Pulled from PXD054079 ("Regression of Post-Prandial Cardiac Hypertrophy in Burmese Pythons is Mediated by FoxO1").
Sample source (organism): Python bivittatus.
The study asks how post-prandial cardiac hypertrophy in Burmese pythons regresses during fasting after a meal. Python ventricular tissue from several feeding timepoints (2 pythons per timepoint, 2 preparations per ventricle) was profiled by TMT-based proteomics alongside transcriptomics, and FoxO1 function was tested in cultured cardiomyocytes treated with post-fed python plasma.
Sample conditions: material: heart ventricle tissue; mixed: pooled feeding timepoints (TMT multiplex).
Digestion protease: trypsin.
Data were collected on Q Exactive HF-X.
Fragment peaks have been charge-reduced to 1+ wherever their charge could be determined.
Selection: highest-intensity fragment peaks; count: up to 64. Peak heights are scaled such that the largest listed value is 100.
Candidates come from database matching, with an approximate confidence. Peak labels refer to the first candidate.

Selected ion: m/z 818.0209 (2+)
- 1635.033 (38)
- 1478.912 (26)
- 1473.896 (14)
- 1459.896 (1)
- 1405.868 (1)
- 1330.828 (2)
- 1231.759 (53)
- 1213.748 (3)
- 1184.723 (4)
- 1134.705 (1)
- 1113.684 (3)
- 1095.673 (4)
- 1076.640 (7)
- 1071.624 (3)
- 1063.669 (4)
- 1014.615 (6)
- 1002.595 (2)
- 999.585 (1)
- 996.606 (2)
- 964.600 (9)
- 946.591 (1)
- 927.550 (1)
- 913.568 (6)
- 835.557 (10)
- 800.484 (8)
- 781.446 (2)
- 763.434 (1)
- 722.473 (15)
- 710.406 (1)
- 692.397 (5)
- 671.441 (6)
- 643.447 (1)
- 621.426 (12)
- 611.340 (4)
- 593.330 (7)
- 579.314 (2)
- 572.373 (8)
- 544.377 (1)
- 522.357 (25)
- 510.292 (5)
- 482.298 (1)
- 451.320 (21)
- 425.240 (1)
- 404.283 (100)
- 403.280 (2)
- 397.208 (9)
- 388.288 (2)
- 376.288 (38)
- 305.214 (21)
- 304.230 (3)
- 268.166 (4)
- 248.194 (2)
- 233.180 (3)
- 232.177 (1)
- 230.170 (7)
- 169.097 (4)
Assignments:
m/z 169.097: internal-PA
m/z 268.166: internal-PAV
m/z 305.214: cleaved tag
m/z 376.288: a1
m/z 397.208: internal-PAVE
m/z 404.283: b1
m/z 451.320: y1
m/z 510.292: internal-PAVEL
m/z 522.357: y2
m/z 544.377: a3
m/z 572.373: b3
m/z 611.340: internal-PAVELT
m/z 621.426: y3
m/z 643.447: a4
m/z 671.441: b4
m/z 722.473: y4
m/z 800.484: b5
m/z 835.557: y5
m/z 913.568: b6
m/z 946.591: y6-H2O
m/z 964.600: y6
m/z 996.606: b7-H2O
m/z 1014.615: b7
m/z 1063.669: y7
m/z 1095.673: b8-H2O
m/z 1113.684: b8
m/z 1134.705: y8
m/z 1184.723: b9
m/z 1213.748: y9-H2O
m/z 1231.759: y9
m/z 1635.033: prec
Ranked matches: {"[TMTpro]-VPAVELTVAK[TMTpro]": "high"}
Molecular formula: C63[13C]14H133N13[15N]4O20
Calculated monoisotopic mass: 1634.0264 Da
Precursor error: +0.5 ppm
Bond coverage: 9 of 9
Species: Python bivittatus
Order taken from the database: none